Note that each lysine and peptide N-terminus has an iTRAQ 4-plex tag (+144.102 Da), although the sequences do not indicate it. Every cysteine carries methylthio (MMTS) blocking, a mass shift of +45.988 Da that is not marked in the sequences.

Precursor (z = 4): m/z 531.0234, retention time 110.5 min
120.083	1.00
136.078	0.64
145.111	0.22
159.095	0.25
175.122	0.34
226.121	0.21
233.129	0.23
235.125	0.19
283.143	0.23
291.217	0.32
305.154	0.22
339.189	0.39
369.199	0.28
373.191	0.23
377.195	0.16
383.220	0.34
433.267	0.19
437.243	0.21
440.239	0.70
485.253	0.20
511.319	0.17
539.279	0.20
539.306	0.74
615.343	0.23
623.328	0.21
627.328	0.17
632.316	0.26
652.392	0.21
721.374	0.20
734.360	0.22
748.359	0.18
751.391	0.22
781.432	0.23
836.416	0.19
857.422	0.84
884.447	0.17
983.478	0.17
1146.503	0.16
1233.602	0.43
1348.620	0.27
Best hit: SHAVIEPYLTDQWYVR - secure
Mods: only the fixed ones; Chemical formula: C96[13C]3H145N24[15N]O27; Mass error: -7.9 ppm; Intensity explained: 35%; Bonds covered: 9 of 15; Species: Acidithiobacillus ferrooxidans; Observed mass: 2120.064 Da
Annotated peaks: 175.122 is y1; 437.243 is y3; 623.328 is y4; 751.391 is y5; 369.199 is b2; 440.239 is b3; 539.306 is b4; 652.392 is b5; 781.432 is b6; 734.360 is y5-NH3; 136.078 is immonium Y; 145.111 is intact tag

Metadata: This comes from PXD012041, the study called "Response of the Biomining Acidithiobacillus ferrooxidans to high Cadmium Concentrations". The sample is from Acidithiobacillus ferrooxidans ATCC 53993. The sample: strain: ATCC 53993; material: cells; itraq mix: control (114), adapted to 100 mM CdSO4 (115), 60 min shock in 75 mM CdSO4 (116). The digesting enzyme was trypsin. Measurements were performed with TripleTOF 5600 as the instrument.